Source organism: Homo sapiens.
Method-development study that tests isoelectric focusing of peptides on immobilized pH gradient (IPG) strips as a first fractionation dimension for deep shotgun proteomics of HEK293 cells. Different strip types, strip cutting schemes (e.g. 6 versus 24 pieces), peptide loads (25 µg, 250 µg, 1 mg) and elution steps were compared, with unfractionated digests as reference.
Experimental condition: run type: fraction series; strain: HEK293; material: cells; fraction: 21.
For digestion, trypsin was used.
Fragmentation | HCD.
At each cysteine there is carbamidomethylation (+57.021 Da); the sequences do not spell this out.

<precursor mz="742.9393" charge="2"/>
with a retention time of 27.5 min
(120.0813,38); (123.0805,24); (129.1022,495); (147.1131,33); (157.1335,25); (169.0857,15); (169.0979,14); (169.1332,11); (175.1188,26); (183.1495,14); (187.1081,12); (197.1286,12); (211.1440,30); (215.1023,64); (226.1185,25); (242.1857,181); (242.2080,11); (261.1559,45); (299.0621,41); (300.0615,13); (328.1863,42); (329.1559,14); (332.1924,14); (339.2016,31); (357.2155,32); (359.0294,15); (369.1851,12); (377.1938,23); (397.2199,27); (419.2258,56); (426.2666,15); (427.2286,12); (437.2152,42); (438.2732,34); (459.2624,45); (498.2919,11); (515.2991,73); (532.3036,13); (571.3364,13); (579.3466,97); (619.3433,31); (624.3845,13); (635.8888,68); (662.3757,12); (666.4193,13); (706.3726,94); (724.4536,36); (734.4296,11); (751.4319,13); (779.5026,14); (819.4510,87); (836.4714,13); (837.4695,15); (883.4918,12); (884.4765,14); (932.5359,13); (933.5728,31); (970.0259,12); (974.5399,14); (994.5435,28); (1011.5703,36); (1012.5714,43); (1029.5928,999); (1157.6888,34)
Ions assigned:
y1-H2O: 129.1022
y1: 147.1131
int(PL-CO): 183.1495
a2: 187.1081
int(PL): 211.1440
b2: 215.1023
int(LK): 242.1857
y2: 261.1559
b3: 328.1863
y3: 332.1924
int(DLK): 357.2155
y4: 419.2258
b4-H2O: 438.2732
int(PLLSS): 498.2919
y10++: 515.2991
y5: 532.3036
y11++: 579.3466
y6: 619.3433
y12++: 635.8888
b6: 666.4193
y7: 706.3726
prec-NH3++: 734.4296
b7: 779.5026
y8: 819.4510
y9: 932.5359
y10-NH3: 1012.5714
y10: 1029.5928
y11: 1157.6888
Sequence: VDLKPLLSSLSANK
Assignment confidence: confident, 99%
Monoisotopic mass: 1483.8610 Da | Error: +2.1 ppm | Cleavages seen: 12 of 13 | Observed mass: 1483.864 Da | Order taken from the database: V1-D2